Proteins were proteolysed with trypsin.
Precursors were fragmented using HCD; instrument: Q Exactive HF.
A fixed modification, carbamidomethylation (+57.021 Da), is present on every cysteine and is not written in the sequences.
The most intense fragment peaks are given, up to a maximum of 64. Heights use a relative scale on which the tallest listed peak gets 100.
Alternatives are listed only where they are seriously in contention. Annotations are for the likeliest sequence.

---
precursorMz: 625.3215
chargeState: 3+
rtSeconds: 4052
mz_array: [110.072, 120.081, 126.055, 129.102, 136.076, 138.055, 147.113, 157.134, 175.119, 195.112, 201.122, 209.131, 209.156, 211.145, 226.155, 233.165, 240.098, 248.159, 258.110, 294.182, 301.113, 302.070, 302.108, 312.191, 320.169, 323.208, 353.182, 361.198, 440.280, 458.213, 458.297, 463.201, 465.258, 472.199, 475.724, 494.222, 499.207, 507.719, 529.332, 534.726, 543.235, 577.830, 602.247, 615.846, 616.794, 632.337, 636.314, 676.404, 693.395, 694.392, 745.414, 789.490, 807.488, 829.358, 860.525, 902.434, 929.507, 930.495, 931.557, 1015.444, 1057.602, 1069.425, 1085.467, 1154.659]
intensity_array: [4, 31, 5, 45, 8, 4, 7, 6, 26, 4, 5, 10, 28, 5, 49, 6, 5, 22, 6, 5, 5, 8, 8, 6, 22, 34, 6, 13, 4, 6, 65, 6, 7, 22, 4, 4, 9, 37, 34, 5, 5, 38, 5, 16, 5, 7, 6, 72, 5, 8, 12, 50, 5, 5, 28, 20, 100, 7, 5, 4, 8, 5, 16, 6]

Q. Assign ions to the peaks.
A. y_6 676.40, y_4 458.30, y_7 789.49, y_1-H2O 129.10, b_9^2 507.72, y_5 529.33, imm. F 120.08, y_8 860.53, b_8^2 472.20, y_2 248.16, b_10 1085.47, b_9-NH3^2 499.21, y_1 147.11, internal-PIT 312.19, b_8-H2O^2 463.20, internal-DNA 301.11, internal-PI 211.15, b_7 829.36, y_9 931.56, b_10-NH3^2 534.73, b_10^2 543.24, internal-PIT-H2O 294.18, y_4-H2O 440.28, imm. H 110.07

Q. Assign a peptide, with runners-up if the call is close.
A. LTHQSM[+15.9949]DNAALFAPITK (99%)

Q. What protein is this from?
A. Acetolactate synthase large subunit (BSQ49_01410, A0A3Q8CL59, Liquorilactobacillus hordei), residues 117 to 133.